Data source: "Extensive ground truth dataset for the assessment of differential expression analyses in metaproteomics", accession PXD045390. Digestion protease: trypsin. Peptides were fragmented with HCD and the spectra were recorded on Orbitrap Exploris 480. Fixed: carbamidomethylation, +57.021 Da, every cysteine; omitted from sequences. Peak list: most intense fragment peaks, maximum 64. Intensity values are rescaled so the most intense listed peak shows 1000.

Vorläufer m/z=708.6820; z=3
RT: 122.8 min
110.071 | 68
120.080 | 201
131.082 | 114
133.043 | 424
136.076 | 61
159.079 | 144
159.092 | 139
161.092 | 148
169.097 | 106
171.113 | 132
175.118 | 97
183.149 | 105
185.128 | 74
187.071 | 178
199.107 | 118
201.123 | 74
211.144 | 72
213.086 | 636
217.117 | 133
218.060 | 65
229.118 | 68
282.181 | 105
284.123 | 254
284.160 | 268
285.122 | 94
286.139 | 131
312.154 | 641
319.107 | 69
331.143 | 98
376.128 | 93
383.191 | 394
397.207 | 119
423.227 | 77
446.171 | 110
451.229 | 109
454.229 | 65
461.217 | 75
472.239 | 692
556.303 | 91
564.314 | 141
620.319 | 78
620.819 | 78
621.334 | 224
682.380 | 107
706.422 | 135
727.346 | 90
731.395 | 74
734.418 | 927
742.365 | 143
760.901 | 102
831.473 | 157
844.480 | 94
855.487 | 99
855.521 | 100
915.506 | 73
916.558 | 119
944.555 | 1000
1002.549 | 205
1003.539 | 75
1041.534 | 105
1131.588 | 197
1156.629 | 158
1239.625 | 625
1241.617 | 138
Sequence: SACGIDPALPTWLADLMHR (confidence 99%)
Calculated mass: 2123.0292 Da
Explained intensity: 20%
Measured neutral mass: 2123.024 Da
Peak labels: 175.118 = y1 | 556.303 = y4 | 742.365 = y6 | 1041.534 = y8 | 1239.625 = y10 | 620.319 = y10++ | 760.901 = y13++ | 159.079 = b2 | 319.107 = b3 | 376.128 = b4 | 131.082 = a2 | 110.071 = Imm-H | 133.043 = Imm-C(cam) | 159.092 = Imm-W | 620.819 = y10++ 13C
Another precursor seems to contribute: HAEILGLPIPDVAA (2+), giving 161.092 = y2 | 451.229 = b4 | 472.239 = y5 | 564.314 = b5 | 621.334 = b6 | 682.380 = y7 | 734.418 = b7 | 831.473 = b8 | 944.555 = b9 | 1156.629 = b11